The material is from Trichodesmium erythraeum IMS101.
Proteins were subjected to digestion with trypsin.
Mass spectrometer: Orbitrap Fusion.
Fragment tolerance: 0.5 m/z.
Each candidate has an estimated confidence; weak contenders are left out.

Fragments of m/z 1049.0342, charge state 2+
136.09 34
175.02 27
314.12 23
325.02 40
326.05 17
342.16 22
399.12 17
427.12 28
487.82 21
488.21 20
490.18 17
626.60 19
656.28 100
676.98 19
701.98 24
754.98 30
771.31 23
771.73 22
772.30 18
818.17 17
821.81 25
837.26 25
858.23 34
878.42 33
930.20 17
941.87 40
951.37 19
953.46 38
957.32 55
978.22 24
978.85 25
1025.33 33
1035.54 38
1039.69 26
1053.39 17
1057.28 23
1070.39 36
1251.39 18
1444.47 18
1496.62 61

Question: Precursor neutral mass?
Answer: In daltons, 2096.054, from (m/z − 1.00728) × 2.

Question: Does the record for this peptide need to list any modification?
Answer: Yes; cyclisation to pyroglutamate on the N-terminus.

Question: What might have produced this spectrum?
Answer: [Gln->pyro-Glu]-QNVYLPSEILVSDPQQQR - 99%

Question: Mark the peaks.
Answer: 136.09 Imm-Y, 175.02 y(1)+, 325.02 b(3)+, 488.21 b(4)+, 656.28 y(5)+, 771.31 y(6)+, 858.23 y(7)+, 957.32 y(8)+, 1039.69 precursor-H2O++, 1053.39 y(9)-NH3+, 1070.39 y(9)+, 1496.62 y(13)+